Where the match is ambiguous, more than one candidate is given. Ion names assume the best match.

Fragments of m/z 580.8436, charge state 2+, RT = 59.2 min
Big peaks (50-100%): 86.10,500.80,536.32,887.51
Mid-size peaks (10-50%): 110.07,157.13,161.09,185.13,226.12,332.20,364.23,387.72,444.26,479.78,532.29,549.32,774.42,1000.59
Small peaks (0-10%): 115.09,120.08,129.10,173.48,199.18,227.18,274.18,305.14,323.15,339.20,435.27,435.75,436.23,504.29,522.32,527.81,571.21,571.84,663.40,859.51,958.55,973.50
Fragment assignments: y2 (161.09), y3 (274.18), b2 (227.18), b3 (364.23), b4 (435.27), b5 (549.32), b7 (774.42), b7^2+ (387.72), b8 (887.51), b8^2+ (444.26), b9 (1000.59), b9^2+ (500.80), b10^2+ (536.32), b5-NH3 (532.29), b8-NH3^2+ (435.75), b10-NH3^2+ (527.81), a2 (199.18), a8 (859.51), prec-H2O^2+ (571.84), int(LA-CO) (157.13), int(LA) (185.13), int(PQ) (226.12), int(HAN) (323.15), int(PQL) (339.20), int(LHAN) (436.23), imm L/I (86.10), imm H (110.07)
Peptide: ILHANPQLLAA [firm]
Chemical formula: C53H89N15O14
Share of listed intensity explained: 88%
Bonds covered: 8 of 10
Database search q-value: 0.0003
Protein's organism: Homo sapiens
Observed mass: 1159.673 Da
Order not fixed by the main ion series: P6-Q7

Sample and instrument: The biological material was derived from Homo sapiens. Sample details: run type: fraction series; strain: SK-N-MC expressing HLA-A*02:01; material: cells; health: Ewing sarcoma; treatment: interferon gamma; dose: 100 IU/mL; time: 24 h; extract: HLA class I peptides (bb7.2 immunoprecipitation); fraction: 9. Sample preparation did not include digestion with a protease. For these measurements the instrument was Orbitrap Fusion and fragmentation was done by HCD.